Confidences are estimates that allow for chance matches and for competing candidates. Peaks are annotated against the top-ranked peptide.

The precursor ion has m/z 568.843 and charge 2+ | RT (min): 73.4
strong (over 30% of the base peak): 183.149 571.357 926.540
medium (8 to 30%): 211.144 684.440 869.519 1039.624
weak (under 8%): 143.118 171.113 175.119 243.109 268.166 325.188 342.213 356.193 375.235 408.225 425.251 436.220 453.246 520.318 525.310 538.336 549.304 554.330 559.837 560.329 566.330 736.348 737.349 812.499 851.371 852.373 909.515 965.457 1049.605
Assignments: 143.118 (internal IG-CO), 171.113 (internal IG), 175.119 (y1), 183.149 (a2), 211.144 (b2), 243.109 (internal GGQ), 268.166 (b3), 325.188 (b4), 356.193 (internal IGGQ), 375.235 (y3), 425.251 (a5), 436.220 (b5-NH3), 453.246 (b5), 520.318 (y10^2), 538.336 (a6), 549.304 (b6-NH3), 554.330 (y5-NH3), 559.837 (precursor-H2O^2), 560.329 (precursor-NH3^2), 566.330 (b6), 571.357 (y5), 684.440 (y6), 812.499 (y7), 869.519 (y8), 909.515 (y9-NH3), 926.540 (y9), 1039.624 (y10)
Assignment: PIGGQIPVSIR (0.99)
Formula: C51H89N15O14
Monoisotopic mass: 1135.6713 Da
Bond coverage: 8 of 10
Termini: one end was not made by the enzyme
Order not fixed by the main ion series: P7-V8, S9-I10

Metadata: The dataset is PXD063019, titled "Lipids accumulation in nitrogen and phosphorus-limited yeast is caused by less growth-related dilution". The study covers Yarrowia lipolytica and Rhodotorula toruloides. The sample: strain: IFO0880; material: cells; method: label-free data-dependent acquisition, Orbitrap Fusion Lumos. Enzyme used for proteolysis: trypsin. The spectra were recorded with HCD fragmentation.